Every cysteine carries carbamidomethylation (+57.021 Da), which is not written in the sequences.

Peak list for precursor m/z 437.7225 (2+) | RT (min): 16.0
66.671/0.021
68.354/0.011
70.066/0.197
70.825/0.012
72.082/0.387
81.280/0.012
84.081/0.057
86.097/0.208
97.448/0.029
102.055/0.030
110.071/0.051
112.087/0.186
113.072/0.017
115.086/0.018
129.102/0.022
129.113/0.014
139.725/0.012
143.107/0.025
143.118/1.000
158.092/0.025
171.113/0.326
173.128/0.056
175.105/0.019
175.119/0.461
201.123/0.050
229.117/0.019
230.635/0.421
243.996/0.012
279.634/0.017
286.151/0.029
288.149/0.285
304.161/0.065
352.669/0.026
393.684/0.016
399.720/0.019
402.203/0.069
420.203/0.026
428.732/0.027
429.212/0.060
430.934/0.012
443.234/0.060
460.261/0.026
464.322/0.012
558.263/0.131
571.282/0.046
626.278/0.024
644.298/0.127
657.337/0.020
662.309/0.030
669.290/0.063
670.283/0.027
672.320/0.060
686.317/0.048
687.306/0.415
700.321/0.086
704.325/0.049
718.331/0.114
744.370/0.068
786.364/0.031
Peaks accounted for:
* 72.082 = immonium V
* 102.055 = immonium E
* 112.087 = immonium R-NH3
* 129.113 = immonium R
* 143.118 = a2
* 158.092 = y1-NH3
* 171.113 = b2
* 175.119 = y1
* 201.123 = internal VE-CO
* 229.117 = internal VE
* 279.634 = y4-NH3²⁺
* 286.151 = y2-H2O
* 288.149 = y4²⁺
* 304.161 = y2
* 352.669 = y5²⁺
* 393.684 = y6-NH3²⁺
* 402.203 = y6²⁺
* 429.212 = prec-NH3²⁺
* 443.234 = y3-NH3
* 460.261 = y3
* 558.263 = y4-NH3
* 571.282 = b5
* 686.317 = y5-H2O
* 687.306 = y5-NH3
* 700.321 = b6
* 704.325 = y5
* 786.364 = y6-NH3
Match: AVEDRER
Assignment confidence: 99%
Modifications: none
Formula: C34H59N13O14
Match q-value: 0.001
Source protein: Myosin-14 (Myh14, Q6URW6)
Observed mass: 873.430 Da
Residues whose order the peaks leave open: none

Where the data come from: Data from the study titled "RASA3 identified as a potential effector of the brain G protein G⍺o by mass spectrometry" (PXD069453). The sample under study is from Mus musculus. The sample: material: whole brain lysate immunoprecipitate; treatment: anti-Gαo IP, GDP; dose: 100 µM nucleotide; extract: gel plug in-gel tryptic digest. Cleavage enzyme: trypsin. MS/MS on Q Exactive Plus, fragmentation by HCD.